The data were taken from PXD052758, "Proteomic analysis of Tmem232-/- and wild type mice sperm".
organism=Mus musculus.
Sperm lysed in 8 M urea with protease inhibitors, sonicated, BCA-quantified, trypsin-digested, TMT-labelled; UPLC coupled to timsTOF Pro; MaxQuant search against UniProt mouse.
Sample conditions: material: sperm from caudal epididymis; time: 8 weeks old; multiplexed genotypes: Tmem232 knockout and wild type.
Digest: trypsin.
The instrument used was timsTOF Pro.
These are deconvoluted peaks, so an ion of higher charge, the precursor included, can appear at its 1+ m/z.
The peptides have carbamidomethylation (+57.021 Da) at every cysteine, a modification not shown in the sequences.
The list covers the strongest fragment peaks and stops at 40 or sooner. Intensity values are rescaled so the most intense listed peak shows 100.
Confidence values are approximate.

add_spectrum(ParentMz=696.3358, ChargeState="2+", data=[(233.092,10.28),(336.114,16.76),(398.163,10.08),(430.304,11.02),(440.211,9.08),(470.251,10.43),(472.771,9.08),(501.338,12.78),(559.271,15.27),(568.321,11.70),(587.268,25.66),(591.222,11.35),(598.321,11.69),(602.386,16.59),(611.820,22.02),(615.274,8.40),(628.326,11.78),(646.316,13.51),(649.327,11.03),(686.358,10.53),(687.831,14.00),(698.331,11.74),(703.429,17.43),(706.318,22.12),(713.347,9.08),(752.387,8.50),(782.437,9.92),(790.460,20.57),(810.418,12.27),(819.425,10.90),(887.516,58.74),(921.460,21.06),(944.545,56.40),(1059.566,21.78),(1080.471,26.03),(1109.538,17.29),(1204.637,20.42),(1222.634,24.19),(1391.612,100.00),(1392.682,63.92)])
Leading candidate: TPLCTLCLEER
Estimated probability: 60%
Other possibilities: none close
Peak labels: b_6 = 686.358, precursor-NH3 2+ = 687.831, y_5 = 706.318, y_8 = 1080.471